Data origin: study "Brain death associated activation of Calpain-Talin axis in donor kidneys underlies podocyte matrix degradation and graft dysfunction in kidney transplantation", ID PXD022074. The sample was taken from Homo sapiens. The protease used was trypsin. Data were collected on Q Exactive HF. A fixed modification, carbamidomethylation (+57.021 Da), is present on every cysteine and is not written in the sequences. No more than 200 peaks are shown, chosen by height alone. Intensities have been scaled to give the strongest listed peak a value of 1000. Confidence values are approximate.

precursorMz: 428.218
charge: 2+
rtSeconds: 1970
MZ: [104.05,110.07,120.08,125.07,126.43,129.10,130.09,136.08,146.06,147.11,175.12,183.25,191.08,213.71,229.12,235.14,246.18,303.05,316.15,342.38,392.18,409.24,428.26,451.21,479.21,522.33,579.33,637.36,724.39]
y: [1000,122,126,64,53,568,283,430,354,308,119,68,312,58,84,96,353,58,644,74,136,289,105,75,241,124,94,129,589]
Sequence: MSDIYVK (confidence 99%)
Formula: C38H62N8O12S
Calculated mass: 854.4208 Da
Intensity explained: 79%
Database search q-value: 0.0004
Measured neutral mass: 854.421 Da
Peak identities: 104.05 [M immonium], 129.10 [y1-H2O], 130.09 [y1-NH3], 136.08 [Y immonium], 147.11 [y1], 191.08 [a2], 229.12 [int DI], 246.18 [y2], 316.15 [int SDI], 392.18 [int DIY], 409.24 [y3], 479.21 [int SDIY], 522.33 [y4], 637.36 [y5], 724.39 [y6]